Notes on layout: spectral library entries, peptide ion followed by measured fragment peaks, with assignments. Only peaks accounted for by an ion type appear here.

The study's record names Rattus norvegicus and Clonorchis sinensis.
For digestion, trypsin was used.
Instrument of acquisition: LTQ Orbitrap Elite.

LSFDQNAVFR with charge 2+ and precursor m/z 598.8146
[101.071,6%] imm. Q
[120.081,100%] imm. F
[158.093,9%] y1-NH3
[173.129,23%] a2
[175.120,37%] y1
[183.114,5%] b2-H2O
[186.088,5%] int(NA)
[201.124,14%] b2
[207.114,33%] int(SF-CO)
[235.108,11%] int(SF)
[244.095,11%] int(DQ)
[263.105,7%] int(FD)
[285.158,6%] int(NAV)
[305.166,16%] y2-NH3
[314.149,5%] int(QNA)
[322.189,18%] y2
[358.137,6%] int(DQN)
[421.258,9%] y3
[429.175,9%] int(DQNA)
[492.295,12%] y4
[589.317,5%] y5-NH3
[606.339,18%] y5
[717.376,12%] y6-NH3
[734.399,26%] y6
[849.426,29%] y7
[996.497,10%] y8
[1083.527,17%] y9
Conf.: 99%

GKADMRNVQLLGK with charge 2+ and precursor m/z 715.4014
[129.102,100%] y1-H2O
[130.086,22%] y1-NH3
[147.113,27%] y1
[186.123,18%] b2
[187.107,10%] y2-NH3
[204.134,87%] y2
[239.150,18%] b3-H2O
[240.134,29%] b3-NH3
[257.161,11%] b3
[317.218,36%] y3
[1000.500,11%] b9
Conf.: 99%